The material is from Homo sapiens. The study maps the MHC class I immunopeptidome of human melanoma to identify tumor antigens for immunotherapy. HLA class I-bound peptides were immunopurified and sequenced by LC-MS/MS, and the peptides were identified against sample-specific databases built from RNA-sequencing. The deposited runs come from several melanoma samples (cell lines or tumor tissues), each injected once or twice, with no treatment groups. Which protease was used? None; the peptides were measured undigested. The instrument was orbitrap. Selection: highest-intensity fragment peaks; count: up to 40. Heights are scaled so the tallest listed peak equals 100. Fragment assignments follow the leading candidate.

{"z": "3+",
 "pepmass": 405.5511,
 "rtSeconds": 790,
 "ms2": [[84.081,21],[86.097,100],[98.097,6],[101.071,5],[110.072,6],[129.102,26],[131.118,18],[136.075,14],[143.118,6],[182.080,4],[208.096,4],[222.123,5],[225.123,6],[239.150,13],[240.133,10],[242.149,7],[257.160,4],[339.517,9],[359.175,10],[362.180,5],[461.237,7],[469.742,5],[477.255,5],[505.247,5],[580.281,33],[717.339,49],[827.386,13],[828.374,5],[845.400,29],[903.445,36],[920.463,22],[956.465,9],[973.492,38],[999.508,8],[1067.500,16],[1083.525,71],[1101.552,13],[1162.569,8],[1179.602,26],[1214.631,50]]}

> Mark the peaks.
182.080 y1, 580.281 y4, 717.339 y5, 359.175 y5++, 845.400 y6, 973.492 y7, 1101.552 y8, 242.149 b2, 828.374 y6-NH3, 956.465 y7-NH3, 225.123 b2-NH3, 1214.631 parent, 257.160 internal QK, 84.081 immonium K-NH3, 86.097 immonium L/I, 101.071 immonium Q, 110.072 immonium H, 136.075 immonium Y

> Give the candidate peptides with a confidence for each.
LQKQHQRNY (very strong, 99%)